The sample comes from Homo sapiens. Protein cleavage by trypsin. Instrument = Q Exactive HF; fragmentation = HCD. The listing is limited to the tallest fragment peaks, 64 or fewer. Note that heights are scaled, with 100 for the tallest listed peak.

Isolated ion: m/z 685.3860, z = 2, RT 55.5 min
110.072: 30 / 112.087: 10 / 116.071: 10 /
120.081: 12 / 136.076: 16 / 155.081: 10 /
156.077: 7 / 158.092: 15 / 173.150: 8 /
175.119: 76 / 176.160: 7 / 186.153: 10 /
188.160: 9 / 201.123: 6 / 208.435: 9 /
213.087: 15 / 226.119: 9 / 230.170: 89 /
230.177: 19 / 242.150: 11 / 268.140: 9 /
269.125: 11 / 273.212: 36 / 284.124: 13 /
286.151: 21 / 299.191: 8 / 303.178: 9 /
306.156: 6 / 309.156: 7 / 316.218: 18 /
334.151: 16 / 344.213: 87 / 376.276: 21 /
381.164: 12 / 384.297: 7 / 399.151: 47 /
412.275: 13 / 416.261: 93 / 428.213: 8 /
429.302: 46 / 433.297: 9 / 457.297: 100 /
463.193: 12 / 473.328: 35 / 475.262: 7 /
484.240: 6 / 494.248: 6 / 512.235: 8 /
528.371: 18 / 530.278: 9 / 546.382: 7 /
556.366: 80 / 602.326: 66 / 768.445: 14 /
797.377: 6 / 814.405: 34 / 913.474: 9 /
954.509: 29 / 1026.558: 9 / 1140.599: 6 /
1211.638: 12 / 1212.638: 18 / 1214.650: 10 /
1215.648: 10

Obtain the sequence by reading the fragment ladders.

Precursor (2+) at m/z 685.3860: neutral mass 1368.757 Da.

Starting from water plus a proton (19.018), the y series reads from the C-terminus:
y1 175.119: +156.101 = R
y2 303.178: +128.059 = Q
y3 416.261: +113.083 = L/I
y 602.326: +186.065 = a mass that would fit W, or A + D, or E + G
y 814.405: +212.079 = a mass that would fit D + P
y 913.474: +99.069 = V
y 1026.558: +113.084 = L/I
Difference between MH+ and the last y ion: 343.21 = N with the terminal +229.16

b series from the N-terminal end, starting value H+ (1.007):
b1 344.213: +343.206 = N with the terminal +229.16
b2 457.297: +113.084 = L/I
b3 556.366: +99.069 = V
b5 768.445: +212.079 = a mass that would fit D + P
b 954.509: +186.064 = a mass that would fit W, or A + D, or E + G
MH+ less water exceeds the last b ion by 397.25, corresponding to an unread stretch

Combined: (+229.16)-NLV[212.079][186.064]LQR. These steps give only the mass of each gap. Any L could be I.

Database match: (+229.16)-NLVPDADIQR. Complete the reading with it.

212.079 = PD (calculated 212.080)
186.064 = AD (calculated 186.064)
The whole peptide comes to 1368.756 Da, against 1368.757 measured.

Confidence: 99%
Fragment assignments: {"y1": 175.119, "y2": 303.178, "y3": 416.261, "y5": 602.326, "y7": 814.405, "y8": 913.474, "y9": 1026.558, "b1": 344.213, "b2": 457.297, "b3": 556.366, "b5": 768.445, "b7": 954.509, "y1-NH3": 158.092, "y2-NH3": 286.151, "y7-NH3": 797.377, "a1": 316.218, "a2": 429.302, "a3": 528.371, "internal-PD": 213.087, "internal-IQ": 242.150, "internal-PDA": 284.124, "internal-PDAD": 399.151, "internal-ADIQ": 428.213, "internal-PDADI": 512.235, "imm R-NH3": 112.087, "tag ion": 230.170}